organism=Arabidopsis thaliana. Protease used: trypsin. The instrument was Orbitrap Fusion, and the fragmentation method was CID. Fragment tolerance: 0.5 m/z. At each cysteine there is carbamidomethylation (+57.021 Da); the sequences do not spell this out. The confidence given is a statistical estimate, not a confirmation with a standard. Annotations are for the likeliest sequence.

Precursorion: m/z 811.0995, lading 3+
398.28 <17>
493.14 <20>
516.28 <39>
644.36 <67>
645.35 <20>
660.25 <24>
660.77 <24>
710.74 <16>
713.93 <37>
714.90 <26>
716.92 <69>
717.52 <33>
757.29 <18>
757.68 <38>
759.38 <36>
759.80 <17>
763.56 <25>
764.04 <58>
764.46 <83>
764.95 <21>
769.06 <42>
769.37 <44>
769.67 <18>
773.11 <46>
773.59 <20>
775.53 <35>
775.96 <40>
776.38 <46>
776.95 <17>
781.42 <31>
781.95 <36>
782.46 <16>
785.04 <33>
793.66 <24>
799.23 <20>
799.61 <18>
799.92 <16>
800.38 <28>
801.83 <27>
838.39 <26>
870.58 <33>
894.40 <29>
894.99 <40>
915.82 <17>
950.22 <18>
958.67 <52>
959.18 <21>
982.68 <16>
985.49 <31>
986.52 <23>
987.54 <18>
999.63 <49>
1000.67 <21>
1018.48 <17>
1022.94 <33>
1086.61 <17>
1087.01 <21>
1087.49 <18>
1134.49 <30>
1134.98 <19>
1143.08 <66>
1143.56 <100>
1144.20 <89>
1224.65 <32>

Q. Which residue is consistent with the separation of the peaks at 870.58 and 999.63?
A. Here the gap is 129.05, a match for glutamate (E) with its residue mass of 129.04.

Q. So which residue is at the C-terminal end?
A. Residue: lysine (K).

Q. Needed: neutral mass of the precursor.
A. 2430.277 Da, i.e. (m/z − 1.00728) × 3.

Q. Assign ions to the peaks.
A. 516.28: y4, 644.36: y5 +Q, 870.58: y7 +LL, 999.63: y8 +E, 1134.49: b10, 660.25: b12++ +AN, 716.92: b13++ +I, 781.42: b14++ +E, 894.40: b16++ +LL, 958.67: b17++ +Q, 1022.94: b18++ +Q, 1143.56: b20++ +QI, 757.68: y6 or y13-H2O++, 1086.61: b19++ or y19-H2O++, 645.35: y5 isotope, 1000.67: y8 isotope

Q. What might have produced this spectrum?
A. LQDAKQSEAYANIELLQQQIK 99%